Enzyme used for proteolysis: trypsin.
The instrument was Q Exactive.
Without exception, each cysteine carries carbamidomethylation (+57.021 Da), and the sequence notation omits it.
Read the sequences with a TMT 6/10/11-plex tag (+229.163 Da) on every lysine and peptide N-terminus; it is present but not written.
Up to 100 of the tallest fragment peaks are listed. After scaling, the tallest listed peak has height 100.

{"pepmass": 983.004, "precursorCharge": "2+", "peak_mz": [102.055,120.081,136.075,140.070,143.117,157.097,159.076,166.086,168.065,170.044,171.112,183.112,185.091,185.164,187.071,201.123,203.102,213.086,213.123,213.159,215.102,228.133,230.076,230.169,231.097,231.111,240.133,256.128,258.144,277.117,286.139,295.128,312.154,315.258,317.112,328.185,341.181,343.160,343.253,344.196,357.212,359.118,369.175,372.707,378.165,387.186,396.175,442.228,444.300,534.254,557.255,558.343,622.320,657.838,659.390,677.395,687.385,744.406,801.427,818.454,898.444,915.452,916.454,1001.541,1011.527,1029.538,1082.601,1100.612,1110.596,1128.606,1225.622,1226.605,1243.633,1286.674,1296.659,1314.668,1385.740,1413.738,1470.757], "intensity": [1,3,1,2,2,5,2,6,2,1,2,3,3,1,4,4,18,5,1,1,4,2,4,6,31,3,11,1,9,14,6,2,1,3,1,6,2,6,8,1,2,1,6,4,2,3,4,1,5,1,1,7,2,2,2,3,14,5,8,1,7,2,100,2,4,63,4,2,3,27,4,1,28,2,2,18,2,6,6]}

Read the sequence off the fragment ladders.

The precursor is at m/z 983.004, its charge is 2+, and its neutral mass is 1963.993 Da.

Take water plus a proton (19.018) as the start and read the y series from the C-terminus:
y1 166.086: +147.068 = F
y2 295.128: +129.042 = E
y3 396.175: +101.047 = T
Gap between the last y ion and the whole peptide (MH+): 1568.83 = a gap of unknown composition

The b ladder begins at 1.007 (a proton) and is read from the N-terminus:
b1 343.253: +342.246 = L/I with the terminal +229.16
b2 444.300: +101.047 = T
b3 558.343: +114.043 = N
b4 687.385: +129.042 = E
b5 744.406: +57.021 = G
b6 801.427: +57.021 = G
b7 916.454: +115.027 = D
b8 1029.538: +113.084 = L/I
b9 1128.606: +99.068 = V
b10 1243.633: +115.027 = D
b11 1314.668: +71.035 = A
b12 1413.738: +99.070 = V
b13 1470.757: +57.019 = G

From b 1470.757, y 396.175 and the neutral mass: 99.08 = V

The spectrum is assigned to ITNEGGDLVDAVGVTEF, calculated mass 1963.994 Da. Caveat: nothing in these steps tells L from I.

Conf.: confident, 99%
Fragment ions: 102.055 [immonium E], 120.081 [immonium F], 143.117 [internal-AV-CO], 157.097 [internal-VG], 159.076 [internal-EG-CO], 166.086 [y1], 171.112 [internal-AV], 183.112 [internal-VT-H2O], 185.164 [internal-LV-CO], 187.071 [internal-EG], 201.123 [internal-VT], 203.102 [internal-TE-CO], 213.086 [internal-TE-H2O], 213.159 [internal-LV], 215.102 [internal-VD], 228.133 [internal-AVG], 230.076 [internal-GGD], 230.169 [cleaved tag], 231.097 [internal-TE], 240.133 [internal-GVT-H2O], 258.144 [internal-GVT], 277.117 [y2-H2O], 286.139 [internal-GDL], 295.128 [y2], 315.258 [a1], 328.185 [internal-DLV], 343.160 [internal-GGDL], 343.253 [b1], 357.212 [internal-VGVT], 359.118 [internal-EGGD], 378.165 [y3-H2O], 387.186 [internal-GVTE], 396.175 [y3], 444.300 [b2], 534.254 [y5-H2O], 558.343 [b3], 659.390 [a4], 687.385 [b4], 744.406 [b5], 801.427 [b6], 898.444 [b7-H2O], 916.454 [b7], 1001.541 [a8], 1011.527 [b8-H2O], 1029.538 [b8], 1100.612 [a9], 1110.596 [b9-H2O], 1128.606 [b9], 1225.622 [b10-H2O], 1226.605 [b10-NH3], 1243.633 [b10], 1286.674 [a11], 1296.659 [b11-H2O], 1314.668 [b11], 1385.740 [a12], 1413.738 [b12], 1470.757 [b13]